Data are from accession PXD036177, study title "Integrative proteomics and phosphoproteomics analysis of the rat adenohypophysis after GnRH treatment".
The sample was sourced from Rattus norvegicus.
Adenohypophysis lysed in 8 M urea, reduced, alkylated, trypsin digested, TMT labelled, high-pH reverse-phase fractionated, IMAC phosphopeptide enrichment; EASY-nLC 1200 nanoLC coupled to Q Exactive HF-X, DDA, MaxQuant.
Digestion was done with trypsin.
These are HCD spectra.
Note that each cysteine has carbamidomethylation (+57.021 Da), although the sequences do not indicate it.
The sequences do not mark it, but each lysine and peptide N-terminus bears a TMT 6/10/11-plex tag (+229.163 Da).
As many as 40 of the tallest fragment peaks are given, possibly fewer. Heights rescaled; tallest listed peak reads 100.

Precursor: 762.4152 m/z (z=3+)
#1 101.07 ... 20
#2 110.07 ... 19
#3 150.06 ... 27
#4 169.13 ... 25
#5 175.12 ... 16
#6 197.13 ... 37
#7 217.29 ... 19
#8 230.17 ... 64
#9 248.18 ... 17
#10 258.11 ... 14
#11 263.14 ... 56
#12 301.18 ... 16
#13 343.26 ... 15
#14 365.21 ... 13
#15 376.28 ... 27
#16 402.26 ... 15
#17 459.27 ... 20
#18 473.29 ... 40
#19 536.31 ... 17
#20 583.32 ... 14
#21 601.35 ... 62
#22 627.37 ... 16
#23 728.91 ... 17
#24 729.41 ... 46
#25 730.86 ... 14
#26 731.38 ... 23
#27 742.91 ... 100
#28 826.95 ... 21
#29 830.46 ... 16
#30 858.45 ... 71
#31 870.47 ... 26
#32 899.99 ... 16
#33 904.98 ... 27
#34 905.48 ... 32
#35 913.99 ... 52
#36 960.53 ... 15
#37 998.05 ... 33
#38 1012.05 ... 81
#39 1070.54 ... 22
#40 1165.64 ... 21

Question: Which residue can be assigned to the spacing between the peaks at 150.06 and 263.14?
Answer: The two peaks differ by 113.08; this matches leucine or isoleucine (L/I), residue mass 113.08.

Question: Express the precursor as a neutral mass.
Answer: 2284.224 Da, obtained as 3 × (m/z − 1.00728).

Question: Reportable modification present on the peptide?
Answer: No reportable modification.

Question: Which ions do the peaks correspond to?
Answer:
m/z 150.06: y(1) +M
m/z 263.14: y(2) +I
m/z 459.27: y(4) +PV
m/z 402.26: b(2) +AT
m/z 473.29: b(3) +A
m/z 601.35: b(4) +Q
m/z 729.41: b(5) +Q
m/z 858.45: b(6) +E
m/z 1070.54: b(8) +PD
m/z 742.91: b(10)++ +GK
m/z 826.95: b(12)++ +PA
m/z 870.47: b(13)++ +S
m/z 913.99: b(14)++ +S
m/z 1012.05: b(16)++ +PV
m/z 904.98: b(14)-H2O++
m/z 905.48: b(14)-NH3++
m/z 830.46: a(6)
m/z 169.13: internal-PV-CO
m/z 197.13: internal-PV
m/z 258.11: internal-QE
m/z 627.37: internal-PDGK
m/z 101.07: imm. Q
m/z 230.17: tag ion

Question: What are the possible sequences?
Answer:
#1 ATAQQEPDGKPASSPVIM | very strong, 99%

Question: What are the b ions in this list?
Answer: b2, b3, b4, b5, b6, b8, b10, b12, b13, b14 and b16.

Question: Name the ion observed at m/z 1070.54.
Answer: Assignment for m/z 1070.54: b(8), i.e. the first 8 residues (ATAQQEPD), charge 1+.

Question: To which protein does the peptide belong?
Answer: Coatomer subunit beta' (Copb2, O35142), residues 847 to 864.